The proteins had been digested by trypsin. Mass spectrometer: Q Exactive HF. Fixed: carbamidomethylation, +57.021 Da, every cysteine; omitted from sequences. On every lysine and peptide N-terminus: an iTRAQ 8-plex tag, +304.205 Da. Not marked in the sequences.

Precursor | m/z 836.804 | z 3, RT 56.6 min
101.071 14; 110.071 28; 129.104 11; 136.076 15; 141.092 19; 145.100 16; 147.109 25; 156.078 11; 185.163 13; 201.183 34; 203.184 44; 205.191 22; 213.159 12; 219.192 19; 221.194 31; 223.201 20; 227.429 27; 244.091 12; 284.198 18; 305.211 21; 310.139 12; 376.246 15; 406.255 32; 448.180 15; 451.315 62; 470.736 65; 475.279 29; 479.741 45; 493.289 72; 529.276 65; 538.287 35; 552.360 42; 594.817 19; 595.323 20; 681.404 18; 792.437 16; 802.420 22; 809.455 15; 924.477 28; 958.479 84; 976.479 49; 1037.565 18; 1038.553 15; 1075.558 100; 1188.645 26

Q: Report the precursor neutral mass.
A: M = (m/z − 1.00728) × 3 = 2507.390 Da.

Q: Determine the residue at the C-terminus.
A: Lysine, i.e. K.

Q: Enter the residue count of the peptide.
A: 18 amino acid residues.

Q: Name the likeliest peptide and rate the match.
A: TSPPDSSVIVALLDQETK [very high]

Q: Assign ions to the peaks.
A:
101.071  immonium Q
185.163  VI-CO internal
213.159  VI internal
244.091  DQ internal
305.211  whole tag
310.139  PPD internal
406.255  b1
451.315  y1
475.279  b2-H2O
493.289  b2
552.360  y2
681.404  y3
792.437  y4-NH3
802.420  b5
809.455  y4
924.477  y5
958.479  b7-H2O
976.479  b7
1037.565  y6
1075.558  b8
1188.645  b9

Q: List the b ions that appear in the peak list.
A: b1, b2, b5, b7, b8 and b9.

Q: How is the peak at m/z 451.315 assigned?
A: The peak at m/z 451.315 is y1: the last residue (K), charge 1+.

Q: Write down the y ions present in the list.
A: y1, y2, y3, y4, y5 and y6.